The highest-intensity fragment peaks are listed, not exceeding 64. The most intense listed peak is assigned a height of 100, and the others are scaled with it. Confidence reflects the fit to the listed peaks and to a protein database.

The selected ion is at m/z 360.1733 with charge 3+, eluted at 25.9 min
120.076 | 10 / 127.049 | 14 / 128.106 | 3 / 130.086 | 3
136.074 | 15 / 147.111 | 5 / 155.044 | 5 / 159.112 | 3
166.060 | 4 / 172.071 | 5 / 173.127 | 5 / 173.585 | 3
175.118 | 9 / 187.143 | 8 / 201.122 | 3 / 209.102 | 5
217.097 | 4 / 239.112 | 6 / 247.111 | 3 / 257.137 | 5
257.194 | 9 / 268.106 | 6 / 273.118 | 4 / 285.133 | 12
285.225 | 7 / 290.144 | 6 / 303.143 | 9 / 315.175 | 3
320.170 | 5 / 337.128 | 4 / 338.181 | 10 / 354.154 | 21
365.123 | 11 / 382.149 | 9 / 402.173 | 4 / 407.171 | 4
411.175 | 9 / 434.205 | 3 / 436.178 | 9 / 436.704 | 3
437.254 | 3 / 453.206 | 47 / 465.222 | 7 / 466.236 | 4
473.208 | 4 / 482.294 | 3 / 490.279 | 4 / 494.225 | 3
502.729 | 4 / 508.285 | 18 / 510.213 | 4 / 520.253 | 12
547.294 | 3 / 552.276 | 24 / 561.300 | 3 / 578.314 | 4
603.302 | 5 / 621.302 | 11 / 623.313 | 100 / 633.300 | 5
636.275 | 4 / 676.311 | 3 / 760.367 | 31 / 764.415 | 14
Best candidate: GNFHAVYRD
Reliability: near certain
Modified residues: none
Mass error: -1.0 ppm
Bond coverage: 6 of 8
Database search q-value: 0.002
Protein match: Protein S100-A8 (S100A8, P05109)
Position in protein: 24-32
Taxon: Homo sapiens
Precursor neutral mass: 1077.498 Da
Residues whose order the peaks leave open: G1-N2, R8-D9
Peak assignments: 290.14 = y2; 453.21 = y3; 552.28 = y4; 623.31 = y5; 760.37 = y6; 172.07 = b2; 273.12 = y2-NH3; 436.18 = y3-NH3; 502.73 = y8-NH3++; 155.04 = b2-NH3; 209.10 = internal HA; 257.14 = internal FH-CO; 285.13 = internal FH; 320.17 = internal YR; 136.07 = immonium Y

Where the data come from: The sample under study is from Homo sapiens. Sample details: material: kidney matrix stone; clinical group: nephrolithiasis; extract: guanidine HCl/EDTA protein extract, tryptic digest. Digestion: trypsin. Instrument of acquisition: Orbitrap Fusion.